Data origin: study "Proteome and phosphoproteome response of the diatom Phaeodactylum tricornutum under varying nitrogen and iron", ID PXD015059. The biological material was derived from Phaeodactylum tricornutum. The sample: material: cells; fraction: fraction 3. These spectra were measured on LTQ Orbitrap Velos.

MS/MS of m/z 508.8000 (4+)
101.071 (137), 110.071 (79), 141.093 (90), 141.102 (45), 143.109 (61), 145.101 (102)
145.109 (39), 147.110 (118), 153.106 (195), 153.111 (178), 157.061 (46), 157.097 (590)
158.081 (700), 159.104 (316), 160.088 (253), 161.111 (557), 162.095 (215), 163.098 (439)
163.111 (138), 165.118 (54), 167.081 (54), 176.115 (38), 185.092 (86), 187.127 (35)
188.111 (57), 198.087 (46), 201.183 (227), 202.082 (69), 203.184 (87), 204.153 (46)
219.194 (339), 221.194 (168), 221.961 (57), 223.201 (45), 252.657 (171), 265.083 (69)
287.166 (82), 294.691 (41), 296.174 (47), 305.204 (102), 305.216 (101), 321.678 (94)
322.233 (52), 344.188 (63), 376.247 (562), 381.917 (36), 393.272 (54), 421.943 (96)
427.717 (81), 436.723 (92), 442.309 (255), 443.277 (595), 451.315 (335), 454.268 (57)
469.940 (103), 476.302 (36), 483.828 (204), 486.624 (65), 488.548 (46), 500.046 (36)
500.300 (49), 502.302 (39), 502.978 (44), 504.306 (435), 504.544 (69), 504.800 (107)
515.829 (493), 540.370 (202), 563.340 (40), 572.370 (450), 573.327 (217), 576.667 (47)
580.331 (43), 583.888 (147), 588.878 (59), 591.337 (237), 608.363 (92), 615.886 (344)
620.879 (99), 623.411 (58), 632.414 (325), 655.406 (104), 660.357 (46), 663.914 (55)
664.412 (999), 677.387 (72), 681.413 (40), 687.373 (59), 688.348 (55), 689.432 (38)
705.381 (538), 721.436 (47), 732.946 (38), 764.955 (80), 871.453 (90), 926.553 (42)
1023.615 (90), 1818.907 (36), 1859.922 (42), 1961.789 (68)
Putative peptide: [+304.2054]-AQSNPSIM[+15.9949]K[+304.2054]K[+304.2054]
P(correct): 99%
Modified residues: an iTRAQ 8-plex tag on the N-terminus, oxidation on M8, an iTRAQ 8-plex tag on K9 and an iTRAQ 8-plex tag on K10
Formula: C67[13C]21H154N23[15N]3O25S
Theoretical neutral mass: 2031.1915 Da
Explained intensity: 48%
Precursor neutral mass: 2031.171 Da
Order taken from the database: none
Fragment ions:
* 451.315 = y1
* 442.309 = y2(2+)
* 515.829 = y3(2+)
* 572.370 = y4(2+)
* 381.917 = y4(3+)
* 615.886 = y5(2+)
* 664.412 = y6(2+)
* 443.277 = y6(3+)
* 721.436 = y7(2+)
* 764.955 = y8(2+)
* 376.247 = b1
* 504.306 = b2
* 591.337 = b3
* 705.381 = b4
* 483.828 = y3-CH4SO(2+)
* 540.370 = y4-CH4SO(2+)
* 583.888 = y5-CH4SO(2+)
* 632.414 = y6-CH4SO(2+)
* 655.406 = y6-H2O(2+)
* 689.432 = y7-CH4SO(2+)
* 732.946 = y8-CH4SO(2+)
* 573.327 = b3-H2O
* 687.373 = b4-H2O
* 688.348 = b4-NH3
* 871.453 = b6-H2O
* 563.340 = a3
* 677.387 = a4
* 504.544 = parent-NH3(4+)
* 101.071 = Q immonium
* 305.216 = intact tag
* 504.800 = parent-NH3(4+)+i